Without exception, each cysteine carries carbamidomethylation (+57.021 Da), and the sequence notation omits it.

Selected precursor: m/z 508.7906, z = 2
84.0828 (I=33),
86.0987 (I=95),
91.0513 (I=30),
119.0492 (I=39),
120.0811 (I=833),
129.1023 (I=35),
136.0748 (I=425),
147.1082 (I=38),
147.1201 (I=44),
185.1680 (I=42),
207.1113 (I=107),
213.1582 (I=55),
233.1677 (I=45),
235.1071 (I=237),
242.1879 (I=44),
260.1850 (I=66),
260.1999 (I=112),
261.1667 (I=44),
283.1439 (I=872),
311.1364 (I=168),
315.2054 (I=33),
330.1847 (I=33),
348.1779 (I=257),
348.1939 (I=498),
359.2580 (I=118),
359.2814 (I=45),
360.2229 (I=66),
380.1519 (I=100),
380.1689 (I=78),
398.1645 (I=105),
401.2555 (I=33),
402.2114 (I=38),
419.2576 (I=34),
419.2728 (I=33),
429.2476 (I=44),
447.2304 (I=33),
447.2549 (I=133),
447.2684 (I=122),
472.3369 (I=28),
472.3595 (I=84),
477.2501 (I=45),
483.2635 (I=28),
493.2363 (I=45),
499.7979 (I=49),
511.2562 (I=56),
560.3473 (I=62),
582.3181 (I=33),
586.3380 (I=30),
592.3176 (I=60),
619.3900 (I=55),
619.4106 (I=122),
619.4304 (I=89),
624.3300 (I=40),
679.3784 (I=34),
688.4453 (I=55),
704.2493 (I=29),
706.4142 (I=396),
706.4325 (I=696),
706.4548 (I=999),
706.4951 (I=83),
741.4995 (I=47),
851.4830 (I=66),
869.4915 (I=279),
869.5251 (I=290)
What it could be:
1. FYSFLVLK (98%)
Modified residues: none | Elemental formula: C53H77N9O11 | Precursor error: -7.5 ppm | Share of listed intensity explained: 57% | Backbone bonds with an ion: 4 of 7 | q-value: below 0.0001 | Observed mass: 1015.567 Da | Residues whose order the peaks leave open: F4-V6, L7-K8
Fragment assignments: y6 706.4548 | a2 283.1439 | immonium F 120.0811 | int SFL 348.1939 | immonium Y 136.0748 | y7 869.5251 | int SF 235.1071 | b2 311.1364 | y5 619.4106 | y2 260.1999 | int SF-CO 207.1113 | b3 398.1645 | immonium L/I 86.0987 | int YSFL 511.2562 | int LV 213.1582 | y6-H2O 688.4453 | parent-H2O²⁺ 499.7979 | y2-H2O 242.1879 | y1-H2O 129.1023

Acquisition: Taxonomy: Homo sapiens. The sample: material: induced pluripotent stem cells; strain: 32R1-P32. The proteins underwent trypsin digestion. Instrument of acquisition: TripleTOF 5600.